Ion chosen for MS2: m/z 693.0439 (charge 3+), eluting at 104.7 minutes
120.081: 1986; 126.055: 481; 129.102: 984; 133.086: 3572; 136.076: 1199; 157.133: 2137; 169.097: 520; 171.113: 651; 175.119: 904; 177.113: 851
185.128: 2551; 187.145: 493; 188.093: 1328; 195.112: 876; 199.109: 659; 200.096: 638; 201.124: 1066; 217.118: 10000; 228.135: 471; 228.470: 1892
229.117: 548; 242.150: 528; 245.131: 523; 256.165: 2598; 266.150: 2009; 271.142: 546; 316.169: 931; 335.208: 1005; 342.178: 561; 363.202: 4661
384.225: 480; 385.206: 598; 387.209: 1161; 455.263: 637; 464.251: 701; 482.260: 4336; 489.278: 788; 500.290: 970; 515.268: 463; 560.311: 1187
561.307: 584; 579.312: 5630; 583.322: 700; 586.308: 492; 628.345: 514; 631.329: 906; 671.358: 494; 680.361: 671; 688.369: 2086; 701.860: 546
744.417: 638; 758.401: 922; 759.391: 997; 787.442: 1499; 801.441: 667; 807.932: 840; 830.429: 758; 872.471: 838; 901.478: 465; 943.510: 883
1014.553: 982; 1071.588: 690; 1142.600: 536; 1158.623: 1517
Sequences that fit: {"ALAMLMLGAAAAGALATPPPAPT": "firm, 99%"}
PTMs: none; Theoretical neutral mass: 2076.1112 Da; Mass error: -0.6 ppm; Matched intensity: 59%; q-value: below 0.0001; Protein match: Transcriptional repressor RHIT (ZNF205, O95201); Observed mass: 2076.110 Da
Assigned peaks:
| m/z | ion |
|---|---|
| 217.118 | y2 |
| 385.206 | y4 |
| 482.260 | y5 |
| 579.312 | y6 |
| 680.361 | y7 |
| 185.128 | b2 |
| 256.165 | b3 |
| 387.209 | b4 |
| 500.290 | b5 |
| 631.329 | b6 |
| 744.417 | b7 |
| 801.441 | b8 |
| 872.471 | b9 |
| 943.510 | b10 |
| 1014.553 | b11 |
| 1142.600 | b13 |
| 199.109 | y2-H2O |
| 464.251 | y5-H2O |
| 561.307 | y6-H2O |
| 157.133 | a2 |
| 169.097 | int. PA |
| 171.113 | int. LG |
| 195.112 | int. PP |
| 242.150 | int. LGA |
| 245.131 | int. ML |
| 266.150 | int. PPA |
| 271.142 | int. GAAA |
| 316.169 | int. LAM |
| 363.202 | int. PPPA |

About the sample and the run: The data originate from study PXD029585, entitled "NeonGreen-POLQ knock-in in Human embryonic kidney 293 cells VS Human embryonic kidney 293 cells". Sample species: Homo sapiens. The sample: strain: HEK-293T; material: nuclear extract; extract: mNeonGreen-Trap immunoprecipitation. Cleavage enzyme: trypsin. Instrument: Orbitrap Exploris 480, HCD.